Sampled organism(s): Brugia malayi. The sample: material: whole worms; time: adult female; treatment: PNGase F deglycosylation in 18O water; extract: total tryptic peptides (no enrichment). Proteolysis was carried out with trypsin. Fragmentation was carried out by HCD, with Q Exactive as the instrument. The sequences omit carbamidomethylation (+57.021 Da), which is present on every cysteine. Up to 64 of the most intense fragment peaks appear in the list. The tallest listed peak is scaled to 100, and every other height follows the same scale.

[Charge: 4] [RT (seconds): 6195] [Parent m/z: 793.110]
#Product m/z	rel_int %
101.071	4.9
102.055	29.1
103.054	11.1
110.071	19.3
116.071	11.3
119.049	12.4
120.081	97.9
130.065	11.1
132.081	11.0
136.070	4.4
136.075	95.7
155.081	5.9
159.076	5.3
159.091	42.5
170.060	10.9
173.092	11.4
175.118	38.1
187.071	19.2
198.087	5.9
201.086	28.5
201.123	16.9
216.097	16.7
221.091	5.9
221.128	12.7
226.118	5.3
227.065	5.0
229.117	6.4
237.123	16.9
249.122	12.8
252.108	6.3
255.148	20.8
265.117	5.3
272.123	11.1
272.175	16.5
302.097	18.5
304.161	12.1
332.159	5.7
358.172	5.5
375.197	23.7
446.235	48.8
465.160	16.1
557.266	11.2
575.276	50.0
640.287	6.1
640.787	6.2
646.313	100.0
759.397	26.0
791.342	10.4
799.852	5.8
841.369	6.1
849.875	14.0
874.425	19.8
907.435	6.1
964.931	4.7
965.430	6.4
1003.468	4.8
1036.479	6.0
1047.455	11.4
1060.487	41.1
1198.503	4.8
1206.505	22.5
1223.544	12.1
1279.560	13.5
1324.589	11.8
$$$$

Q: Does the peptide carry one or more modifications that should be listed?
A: Nope.

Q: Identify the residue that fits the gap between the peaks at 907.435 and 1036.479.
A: A gap of 129.044 fits glutamate (E), residue mass 129.043.

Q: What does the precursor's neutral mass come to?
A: By the relation M = (m/z − 1.00728) × 4, M is 3168.411 Da.

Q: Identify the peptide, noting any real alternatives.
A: {"WLQEHNVENEFGNTFTYGEDIAEAAER": "very high, 99%"}

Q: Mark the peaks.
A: immonium Q (101.071), immonium E (102.055), immonium H (110.071), immonium F (120.081), immonium Y (136.075), int. GE-CO (159.076), immonium W (159.091), int. AE-CO (173.092), y1 (175.118), int. GE (187.071), int. NT-H2O (198.087), int. AE (201.086), int. VE-CO (201.123), int. NT (216.097), int. YG (221.091), int. TF-CO (221.128), int. VE (229.117), int. TY-CO (237.123), int. TF (249.122), int. HN (252.108), int. TY (265.117), int. AEA (272.123), a2 (272.175), int. GED (302.097), y2 (304.161), y3-NH3 (358.172), y3 (375.197), y4 (446.235), int. YGED (465.160), b4 (557.266), y5 (575.276), b10++ (640.287), b10++ 13C (640.787), y6 (646.313), y7 (759.397), b6-NH3 (791.342), b14-NH3++ (841.369), b14++ (849.875), y8 (874.425), b7 (907.435), b16-H2O++ (964.931), b16-H2O++ 13C (965.430), y9 (1003.468), b8 (1036.479), y10 (1060.487), y11 (1223.544), b10 (1279.560), y12 (1324.589)

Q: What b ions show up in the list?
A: b4, b7, b8, b10 and b14.